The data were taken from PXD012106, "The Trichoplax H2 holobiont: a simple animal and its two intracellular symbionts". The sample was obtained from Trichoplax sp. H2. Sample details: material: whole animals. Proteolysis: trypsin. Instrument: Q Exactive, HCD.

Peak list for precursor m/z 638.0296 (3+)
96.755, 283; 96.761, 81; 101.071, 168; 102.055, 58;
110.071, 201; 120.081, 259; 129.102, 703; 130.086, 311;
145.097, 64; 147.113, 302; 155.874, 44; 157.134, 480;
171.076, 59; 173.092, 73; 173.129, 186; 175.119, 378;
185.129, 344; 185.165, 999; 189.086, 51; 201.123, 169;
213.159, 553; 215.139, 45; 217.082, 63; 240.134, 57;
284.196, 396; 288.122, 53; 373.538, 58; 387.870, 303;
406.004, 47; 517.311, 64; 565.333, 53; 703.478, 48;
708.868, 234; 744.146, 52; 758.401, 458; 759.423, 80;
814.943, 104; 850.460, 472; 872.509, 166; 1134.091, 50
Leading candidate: VIAIVGDDEKIELVKDR, 0.99
Molecular formula: C84H146N22O28; Mass error: -0.4 ppm; Matched intensity: 56%; Backbone bonds with an ion: 9 of 16; Neutral mass: 1911.067 Da; Residues the ladder does not order: V1-I2, G6-D8, E9-K10, E12-L13, V14-D16
What each peak is:
| m/z | ion |
|---|---|
| 175.119 | y1 |
| 517.311 | y4 |
| 759.423 | y6 |
| 872.509 | y7 |
| 565.333 | y9 2+ |
| 708.868 | y12 2+ |
| 758.401 | y13 2+ |
| 814.943 | y14 2+ |
| 850.460 | y15 2+ |
| 213.159 | b2 |
| 284.196 | b3 |
| 185.165 | a2 |
| 157.134 | internal IA-CO |
| 185.129 | internal IA |
| 102.055 | immonium E |